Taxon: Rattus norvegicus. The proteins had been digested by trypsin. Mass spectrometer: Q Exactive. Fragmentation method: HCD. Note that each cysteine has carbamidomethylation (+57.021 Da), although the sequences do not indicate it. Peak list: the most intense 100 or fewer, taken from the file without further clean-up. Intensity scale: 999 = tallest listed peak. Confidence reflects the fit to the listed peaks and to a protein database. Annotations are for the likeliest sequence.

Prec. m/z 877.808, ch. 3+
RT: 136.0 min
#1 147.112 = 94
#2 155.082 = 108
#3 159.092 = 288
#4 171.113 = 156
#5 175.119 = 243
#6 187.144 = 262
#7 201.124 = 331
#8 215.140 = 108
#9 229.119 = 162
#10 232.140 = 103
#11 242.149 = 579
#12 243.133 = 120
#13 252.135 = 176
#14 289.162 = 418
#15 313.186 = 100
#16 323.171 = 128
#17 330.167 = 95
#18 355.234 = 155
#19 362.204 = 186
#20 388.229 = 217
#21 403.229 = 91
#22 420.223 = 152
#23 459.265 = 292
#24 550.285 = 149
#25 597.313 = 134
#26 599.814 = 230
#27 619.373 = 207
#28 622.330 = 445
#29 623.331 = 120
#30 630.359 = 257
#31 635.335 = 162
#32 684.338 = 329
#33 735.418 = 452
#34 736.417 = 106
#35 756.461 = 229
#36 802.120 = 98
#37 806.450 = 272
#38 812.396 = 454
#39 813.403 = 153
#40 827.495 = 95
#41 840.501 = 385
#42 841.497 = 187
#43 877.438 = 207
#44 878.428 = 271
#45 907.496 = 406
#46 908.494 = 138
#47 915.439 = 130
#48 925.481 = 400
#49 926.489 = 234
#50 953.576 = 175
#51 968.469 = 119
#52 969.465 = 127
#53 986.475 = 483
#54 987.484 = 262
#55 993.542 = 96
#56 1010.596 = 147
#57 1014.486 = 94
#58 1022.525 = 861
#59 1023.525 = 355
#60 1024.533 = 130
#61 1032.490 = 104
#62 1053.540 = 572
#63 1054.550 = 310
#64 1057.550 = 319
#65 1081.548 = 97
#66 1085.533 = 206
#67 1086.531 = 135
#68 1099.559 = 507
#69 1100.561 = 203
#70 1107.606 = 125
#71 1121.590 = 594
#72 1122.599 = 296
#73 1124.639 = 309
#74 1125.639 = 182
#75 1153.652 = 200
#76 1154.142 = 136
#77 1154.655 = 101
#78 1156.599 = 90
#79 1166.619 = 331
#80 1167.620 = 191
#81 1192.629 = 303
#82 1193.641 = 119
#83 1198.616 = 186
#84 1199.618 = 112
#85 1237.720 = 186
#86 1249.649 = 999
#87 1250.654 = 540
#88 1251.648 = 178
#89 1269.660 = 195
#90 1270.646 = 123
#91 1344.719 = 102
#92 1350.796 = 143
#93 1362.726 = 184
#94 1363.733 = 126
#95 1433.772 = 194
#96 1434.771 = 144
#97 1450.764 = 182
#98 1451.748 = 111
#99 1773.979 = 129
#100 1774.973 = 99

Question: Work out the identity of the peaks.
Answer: y13 1249.649; y10 1022.525; y11 1121.590; b2 242.149; y13 iso1 1250.654; b10 1099.559; b9 986.475; y7 735.418; y6 622.330; y3 289.162; y9 907.496; y10 iso1 1023.525; y12 1192.629; y11 iso1 1122.599; y5 459.265; y8 806.450; b9 iso1 987.484; y1 175.119; y4 388.229; b10 iso1 1100.561; b12 1269.660; y15 1433.772; y14 1362.726; y13 iso2 1251.648; internal VA 171.113; b3 355.234; y15 iso1 1434.771; y9 iso1 908.494; y10 iso2 1024.533; b8 915.439; b9-H2O iso1 969.465; y14 iso1 1363.733; y6 iso1 623.331; y12 iso1 1193.641; b9-H2O 968.469; y7 iso1 736.417; y2 232.140; y14-H2O 1344.719; internal ALGA 313.186; b10-H2O 1081.548

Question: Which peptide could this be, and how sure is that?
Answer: LQLQTDSEALVALGAVDTALYAVGGR (0.99)

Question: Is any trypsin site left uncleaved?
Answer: No site was missed.